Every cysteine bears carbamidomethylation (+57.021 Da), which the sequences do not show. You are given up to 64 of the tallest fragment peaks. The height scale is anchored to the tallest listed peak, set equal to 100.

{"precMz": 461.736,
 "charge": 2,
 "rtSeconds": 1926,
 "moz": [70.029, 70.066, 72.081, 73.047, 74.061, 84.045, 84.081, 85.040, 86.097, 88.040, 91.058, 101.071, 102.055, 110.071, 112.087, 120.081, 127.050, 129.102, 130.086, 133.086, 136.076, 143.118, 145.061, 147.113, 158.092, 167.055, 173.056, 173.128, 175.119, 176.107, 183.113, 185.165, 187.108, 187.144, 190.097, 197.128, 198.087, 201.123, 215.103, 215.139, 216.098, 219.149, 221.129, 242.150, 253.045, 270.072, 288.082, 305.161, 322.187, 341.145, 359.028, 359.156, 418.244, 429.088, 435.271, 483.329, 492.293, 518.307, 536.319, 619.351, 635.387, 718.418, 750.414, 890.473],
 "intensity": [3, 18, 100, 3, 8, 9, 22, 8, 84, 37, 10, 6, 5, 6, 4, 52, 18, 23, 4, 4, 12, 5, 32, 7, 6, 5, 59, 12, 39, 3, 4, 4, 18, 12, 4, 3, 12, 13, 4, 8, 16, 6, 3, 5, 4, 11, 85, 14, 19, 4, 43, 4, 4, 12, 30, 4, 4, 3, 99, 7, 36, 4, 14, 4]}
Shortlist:
* DGDVTLFR (99%)
Modifications: none; Elemental formula: C40H63N11O14; Calculated mass: 921.4556 Da; Share of listed intensity explained: 72%; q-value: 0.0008; Neutral mass: 921.457 Da
Fragment annotation: imm V 72.08 | imm T 74.06 | imm L/I 86.10 | a1 88.04 | imm R-NH3 112.09 | imm F 120.08 | a2 145.06 | y1-NH3 158.09 | b2 173.06 | int. VT-CO 173.13 | y1 175.12 | int. VT-H2O 183.11 | int. DV-CO 187.11 | int. TL-CO 187.14 | int. TL-H2O 197.13 | int. VT 201.12 | int. DV 215.10 | int. TL 215.14 | b3-H2O 270.07 | b3 288.08 | y2-NH3 305.16 | y2 322.19 | y3-NH3 418.24 | y3 435.27 | y4-H2O 518.31 | y4 536.32 | y5 635.39 | y6 750.41

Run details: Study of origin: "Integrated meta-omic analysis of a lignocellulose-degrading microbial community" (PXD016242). Conditions of this sample: organism: SEM1b microbial consortium (Ruminiclostridium thermocellum, Coprothermobacter proteolyticus, Methanothermobacter thermautotrophicus and others); material: cells from culture; medium: spruce cellulose medium; time: 23 h. Digestion enzyme: trypsin. The fragmentation method was HCD, and the measurements were made on Q Exactive.